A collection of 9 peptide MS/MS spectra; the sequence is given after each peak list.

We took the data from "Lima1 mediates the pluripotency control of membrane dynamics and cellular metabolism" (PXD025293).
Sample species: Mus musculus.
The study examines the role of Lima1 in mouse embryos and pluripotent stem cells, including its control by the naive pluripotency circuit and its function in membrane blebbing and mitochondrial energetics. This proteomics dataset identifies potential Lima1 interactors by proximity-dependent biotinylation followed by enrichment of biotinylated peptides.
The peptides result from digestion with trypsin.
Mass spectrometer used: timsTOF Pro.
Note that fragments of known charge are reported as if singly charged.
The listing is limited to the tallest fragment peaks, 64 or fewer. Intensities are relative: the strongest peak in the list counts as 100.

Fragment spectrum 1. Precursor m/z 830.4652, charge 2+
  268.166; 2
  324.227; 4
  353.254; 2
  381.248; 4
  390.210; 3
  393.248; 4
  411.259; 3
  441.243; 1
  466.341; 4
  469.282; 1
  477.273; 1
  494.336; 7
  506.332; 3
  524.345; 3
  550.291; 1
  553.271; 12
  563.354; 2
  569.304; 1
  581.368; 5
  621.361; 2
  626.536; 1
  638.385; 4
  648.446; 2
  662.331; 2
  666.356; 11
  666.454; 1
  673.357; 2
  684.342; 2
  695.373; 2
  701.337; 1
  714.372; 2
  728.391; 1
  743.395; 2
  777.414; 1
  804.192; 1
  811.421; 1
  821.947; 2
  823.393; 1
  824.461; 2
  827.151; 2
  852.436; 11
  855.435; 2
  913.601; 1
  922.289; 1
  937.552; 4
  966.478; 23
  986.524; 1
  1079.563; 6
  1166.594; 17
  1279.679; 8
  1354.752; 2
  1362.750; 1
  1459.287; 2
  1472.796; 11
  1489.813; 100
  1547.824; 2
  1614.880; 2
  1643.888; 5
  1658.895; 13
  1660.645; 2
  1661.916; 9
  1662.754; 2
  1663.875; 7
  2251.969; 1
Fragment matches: 390.210 y(3) +QSR, 553.271 y(4) +Y, 666.356 y(5) +L, 852.436 y(6) +W, 966.478 y(7) +N, 1079.563 y(8) +L, 1166.594 y(9) +S, 1279.679 y(10) +L, 1489.813 y(12) +PI, 268.166 b(3) +GIP, 381.248 b(4) +I, 494.336 b(5) +L, 581.368 b(6) +S, 1472.796 y(12)-NH3, 563.354 b(6)-H2O, 353.254 a(4), 466.341 a(5), 821.947 precursor-NH3^2+, 324.227 int IPI, 411.259 int PILS, 524.345 int PILSL, 638.385 int PILSLN
Rank 1: GIPILSLNWLYQSR
Estimated probability: 0.99
Elemental formula: C78H122N20O20
Monoisotopic mass: 1658.9144 Da
Error: +0.9 ppm
From protein: Mediator of DNA damage checkpoint protein 1 (Mdc1, Q5PSV9)

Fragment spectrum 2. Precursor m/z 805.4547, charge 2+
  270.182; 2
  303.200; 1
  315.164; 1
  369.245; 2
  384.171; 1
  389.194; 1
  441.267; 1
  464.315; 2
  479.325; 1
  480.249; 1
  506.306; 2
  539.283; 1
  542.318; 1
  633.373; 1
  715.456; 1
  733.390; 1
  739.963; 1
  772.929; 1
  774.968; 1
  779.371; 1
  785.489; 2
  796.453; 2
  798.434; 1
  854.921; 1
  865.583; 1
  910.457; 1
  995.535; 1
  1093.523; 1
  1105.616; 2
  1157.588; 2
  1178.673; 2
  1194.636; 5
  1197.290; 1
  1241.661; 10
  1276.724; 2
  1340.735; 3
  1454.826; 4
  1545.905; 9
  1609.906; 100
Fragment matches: 303.200 y(3) +GVK, 785.489 y(8), 1241.661 y(12), 1340.735 y(13) +V, 270.182 b(3) +GVI, 369.245 b(4) +V, 506.306 b(5) +H, 995.535 b(10), 1194.636 b(12) +QA, 796.453 precursor-H2O^2+, 1609.906 precursor
Rank 1: GVIVHTM[Oxidation]AAVQALGVK
Estimated probability: 0.90
Elemental formula: C71H124N20O20S
Monoisotopic mass: 1608.9021 Da
Error: -4.5 ppm
From protein: Fatty acid CoA ligase Acsl3 (Acsl3, Q9CZW4)

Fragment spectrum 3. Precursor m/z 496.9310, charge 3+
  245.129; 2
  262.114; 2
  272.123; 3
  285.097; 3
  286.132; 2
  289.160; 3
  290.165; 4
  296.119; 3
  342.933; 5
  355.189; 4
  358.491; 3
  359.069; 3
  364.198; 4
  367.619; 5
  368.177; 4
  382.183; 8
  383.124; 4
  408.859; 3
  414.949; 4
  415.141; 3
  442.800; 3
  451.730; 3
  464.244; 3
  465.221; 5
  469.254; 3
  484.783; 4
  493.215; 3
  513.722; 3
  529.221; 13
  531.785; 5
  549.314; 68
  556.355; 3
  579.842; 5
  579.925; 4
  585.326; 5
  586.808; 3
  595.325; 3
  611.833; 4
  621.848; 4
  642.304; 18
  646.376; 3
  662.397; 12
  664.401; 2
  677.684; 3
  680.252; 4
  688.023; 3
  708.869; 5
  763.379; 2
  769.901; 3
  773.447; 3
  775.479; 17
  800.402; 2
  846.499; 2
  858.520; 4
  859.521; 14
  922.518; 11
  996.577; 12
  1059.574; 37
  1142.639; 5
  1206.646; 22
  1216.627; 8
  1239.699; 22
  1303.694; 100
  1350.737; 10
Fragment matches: 289.160 y(2) +NR, 549.314 y(4) +FL, 662.397 y(5) +L, 775.479 y(6) +I, 922.518 y(7) +M[Oxidation], 1059.574 y(8) +H, 1206.646 y(9) +F, 1303.694 y(10) +P, 858.520 y(7)-CH4SO, 1142.639 y(9)-CH4SO, 1239.699 y(10)-CH4SO, 245.129 int PF, 529.221 int PFHM[Oxidation], 642.304 int PFHM[Oxidation]I
Rank 1: GQPFHM[Oxidation]ILFLNR
Estimated probability: 0.99
Elemental formula: C69H105N19O16S
Monoisotopic mass: 1487.7707 Da
Error: +0.3 ppm
From protein: Protein-glutamine gamma-glutamyltransferase K (Tgm1, Q9JLF6)

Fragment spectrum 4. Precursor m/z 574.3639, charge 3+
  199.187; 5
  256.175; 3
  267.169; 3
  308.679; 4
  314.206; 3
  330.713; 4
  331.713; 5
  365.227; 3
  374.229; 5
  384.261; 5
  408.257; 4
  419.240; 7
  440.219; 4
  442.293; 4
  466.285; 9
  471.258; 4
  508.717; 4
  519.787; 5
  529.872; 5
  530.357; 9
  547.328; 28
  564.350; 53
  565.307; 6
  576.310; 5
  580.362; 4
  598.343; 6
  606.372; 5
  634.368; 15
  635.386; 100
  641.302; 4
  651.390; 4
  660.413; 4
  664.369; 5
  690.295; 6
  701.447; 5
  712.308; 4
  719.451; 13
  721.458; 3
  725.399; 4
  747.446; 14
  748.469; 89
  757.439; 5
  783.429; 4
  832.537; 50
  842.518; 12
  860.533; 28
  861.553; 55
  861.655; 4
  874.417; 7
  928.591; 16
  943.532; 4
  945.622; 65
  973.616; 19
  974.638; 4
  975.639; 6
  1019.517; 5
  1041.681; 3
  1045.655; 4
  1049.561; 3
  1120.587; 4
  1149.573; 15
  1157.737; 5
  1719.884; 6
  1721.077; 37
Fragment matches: 564.350 y(4), 635.386 y(5) +A, 748.469 y(6) +L, 861.553 y(7) +L, 974.638 y(8) +L, 256.175 b(2) +RV, 419.240 b(3) +Y, 547.328 b(4) +K, 634.368 b(5) +S, 747.446 b(6) +L, 374.229 b(6)^2+, 860.533 b(7) +L, 973.616 b(8) +L, 1157.737 b(10) +LA, 384.261 y(3)-NH3, 308.679 b(5)-H2O^2+, 365.227 b(6)-H2O^2+, 842.518 b(7)-H2O, 606.372 a(5), 719.451 a(6), 832.537 a(7), 945.622 a(8), 1721.077 precursor, 314.206 int SLL
Rank 1: RVYKSLLLLAYLIR
Estimated probability: 0.99
Elemental formula: C83H141N21O18
Monoisotopic mass: 1720.0763 Da
Error: -3.8 ppm
From protein: Clathrin interactor 1 (Clint1, Q99KN9)

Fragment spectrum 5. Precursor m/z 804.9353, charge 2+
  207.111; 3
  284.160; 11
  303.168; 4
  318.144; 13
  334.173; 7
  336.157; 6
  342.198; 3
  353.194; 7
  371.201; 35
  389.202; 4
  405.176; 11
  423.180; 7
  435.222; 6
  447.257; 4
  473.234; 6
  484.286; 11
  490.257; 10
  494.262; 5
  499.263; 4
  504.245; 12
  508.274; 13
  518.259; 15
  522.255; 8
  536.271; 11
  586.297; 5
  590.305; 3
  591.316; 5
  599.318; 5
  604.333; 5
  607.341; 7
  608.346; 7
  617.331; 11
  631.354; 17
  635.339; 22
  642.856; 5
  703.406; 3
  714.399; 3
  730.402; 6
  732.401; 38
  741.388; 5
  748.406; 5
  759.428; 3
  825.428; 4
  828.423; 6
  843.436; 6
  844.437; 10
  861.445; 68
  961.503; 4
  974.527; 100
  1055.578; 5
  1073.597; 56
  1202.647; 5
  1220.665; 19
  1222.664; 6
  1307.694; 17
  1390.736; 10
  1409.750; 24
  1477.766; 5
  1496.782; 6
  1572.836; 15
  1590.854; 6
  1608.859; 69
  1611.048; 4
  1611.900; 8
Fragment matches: 371.201 y(3) +HSK, 484.286 y(4) +I, 631.354 y(5) +F, 732.401 y(6) +T, 861.445 y(7) +E, 974.527 y(8) +L, 1073.597 y(9) +V, 1220.665 y(10) +F, 1307.694 y(11) +S, 389.202 b(4), 536.271 b(5) +F, 635.339 b(6) +V, 353.194 y(3)-H2O, 843.436 y(7)-H2O, 1055.578 y(9)-H2O, 1202.647 y(10)-H2O, 1390.736 y(12)-H2O, 1477.766 y(13)-H2O, 284.160 b(3)-H2O, 518.259 b(5)-H2O, 617.331 b(6)-H2O, 508.274 a(5), 607.341 a(6), 1608.859 precursor, 318.144 int TSF-H2O, 334.173 int SFV, 336.157 int TSF, 435.222 int TSFV, 447.257 int SFVL, 499.263 int TFIH
Rank 1: LSTSFVLETFIHSK
Estimated probability: 0.99
Elemental formula: C75H117N17O22
Monoisotopic mass: 1607.8559 Da
Error: +0.1 ppm
From protein: Ubiquitin carboxyl-terminal hydrolase 34 (Usp34, Q6ZQ93)

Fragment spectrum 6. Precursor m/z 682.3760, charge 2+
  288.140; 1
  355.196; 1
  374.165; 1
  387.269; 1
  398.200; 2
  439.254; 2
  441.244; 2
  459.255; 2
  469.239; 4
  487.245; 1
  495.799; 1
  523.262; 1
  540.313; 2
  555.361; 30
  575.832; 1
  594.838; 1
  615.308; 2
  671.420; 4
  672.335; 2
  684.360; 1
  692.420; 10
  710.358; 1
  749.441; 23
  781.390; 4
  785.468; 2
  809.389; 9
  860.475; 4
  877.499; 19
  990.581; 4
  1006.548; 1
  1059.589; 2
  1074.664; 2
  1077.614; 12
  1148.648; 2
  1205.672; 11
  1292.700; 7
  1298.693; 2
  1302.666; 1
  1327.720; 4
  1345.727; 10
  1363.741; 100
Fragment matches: 387.269 y(3) +VLR, 555.361 y(5) +PA, 692.420 y(6) +H, 749.441 y(7) +G, 877.499 y(8) +Q, 439.254 y(8)^2+, 990.581 y(9) +L, 495.799 y(9)^2+, 1077.614 y(10) +S, 1148.648 y(11) +A, 1205.672 y(12) +G, 1292.700 y(13) +S, 374.165 b(5), 487.245 b(6) +L, 615.308 b(7) +Q, 672.335 b(8) +G, 809.389 b(9) +H, 860.475 y(8)-NH3, 1059.589 y(10)-H2O, 469.239 b(6)-H2O, 459.255 a(6), 781.390 a(9), 1363.741 precursor
Rank 1: ASGASLQGHPAVLR
Estimated probability: 0.99
Elemental formula: C58H98N20O18
Monoisotopic mass: 1362.7368 Da
Error: +0.5 ppm
From protein: Neuroguidin (Ngdn, Q9DB96)

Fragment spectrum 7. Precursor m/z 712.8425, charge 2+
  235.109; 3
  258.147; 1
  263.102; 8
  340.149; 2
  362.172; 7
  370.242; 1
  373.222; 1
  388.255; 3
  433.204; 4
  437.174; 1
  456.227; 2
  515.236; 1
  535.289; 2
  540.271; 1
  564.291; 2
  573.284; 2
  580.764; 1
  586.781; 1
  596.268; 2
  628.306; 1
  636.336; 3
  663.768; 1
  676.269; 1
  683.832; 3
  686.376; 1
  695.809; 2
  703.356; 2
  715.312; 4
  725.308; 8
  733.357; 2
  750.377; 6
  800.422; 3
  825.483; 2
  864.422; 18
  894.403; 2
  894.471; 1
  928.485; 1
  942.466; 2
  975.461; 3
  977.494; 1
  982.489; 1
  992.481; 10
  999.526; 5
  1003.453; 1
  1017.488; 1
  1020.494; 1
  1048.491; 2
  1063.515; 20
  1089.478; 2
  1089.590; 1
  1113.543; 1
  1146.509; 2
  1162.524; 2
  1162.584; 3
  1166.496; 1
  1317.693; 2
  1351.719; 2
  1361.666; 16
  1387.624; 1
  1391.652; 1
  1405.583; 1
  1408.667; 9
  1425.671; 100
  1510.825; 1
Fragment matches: 388.255 y(3) +QIK, 535.289 y(4) +M[Oxidation], 636.336 y(5) +T, 750.377 y(6) +N, 864.422 y(7) +N, 992.481 y(8) +Q, 1063.515 y(9) +A, 1162.584 y(10) +V, 263.102 b(2) +DF, 362.172 b(3) +V, 433.204 b(4) +A, 370.242 y(3)-H2O, 733.357 y(6)-NH3, 800.422 y(7)-CH4SO, 928.485 y(8)-CH4SO, 975.461 y(8)-NH3, 999.526 y(9)-CH4SO, 573.284 y(10)-NH3^2+, 235.109 a(2)
Rank 1: DFVAQNNTM[Oxidation]QIK
Estimated probability: 0.99
Elemental formula: C60H97N17O21S
Monoisotopic mass: 1423.6766 Da
Error: -4.3 ppm
From protein: Protein VAC14 homolog (Vac14, Q80WQ2)

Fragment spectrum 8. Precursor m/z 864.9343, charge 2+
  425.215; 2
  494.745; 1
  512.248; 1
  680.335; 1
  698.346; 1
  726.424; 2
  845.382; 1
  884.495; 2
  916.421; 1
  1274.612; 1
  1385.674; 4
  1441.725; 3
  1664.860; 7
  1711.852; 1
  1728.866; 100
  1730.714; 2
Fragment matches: 726.424 y(8), 884.495 y(10) +AS, 1441.725 y(15), 425.215 b(4), 512.248 b(5) +S, 698.346 b(7) +SV, 845.382 b(8) +M[Oxidation], 916.421 b(9) +A, 680.335 b(7)-H2O, 1728.866 precursor
Rank 1: SSLHSSVM[Oxidation]ASPGGLGAVR
Estimated probability: 0.90
Elemental formula: C71H121N23O25S
Monoisotopic mass: 1727.8625 Da
Error: -4.9 ppm
From protein: Anillin (Anln, Q8K298)

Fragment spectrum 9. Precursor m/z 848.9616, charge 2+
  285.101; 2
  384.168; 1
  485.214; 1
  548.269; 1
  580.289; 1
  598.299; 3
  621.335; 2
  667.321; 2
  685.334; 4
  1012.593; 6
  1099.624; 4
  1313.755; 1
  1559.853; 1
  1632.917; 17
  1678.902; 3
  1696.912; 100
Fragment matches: 1012.593 y(9), 1099.624 y(10) +S, 1313.755 y(12) +TL, 1559.853 y(14) +M[Oxidation]V, 285.101 b(2) +HM[Oxidation], 384.168 b(3) +V, 485.214 b(4) +T, 598.299 b(5) +L, 685.334 b(6) +S, 580.289 b(5)-H2O, 621.335 b(6)-CH4SO, 667.321 b(6)-H2O, 1696.912 precursor
Rank 1: HM[Oxidation]VTLSPGQVLFVPR
Estimated probability: 0.90
Elemental formula: C77H125N21O20S
Monoisotopic mass: 1695.9130 Da
Error: -2.6 ppm
From protein: HSPB1-associated protein 1 (Hspbap1, Q8BK58)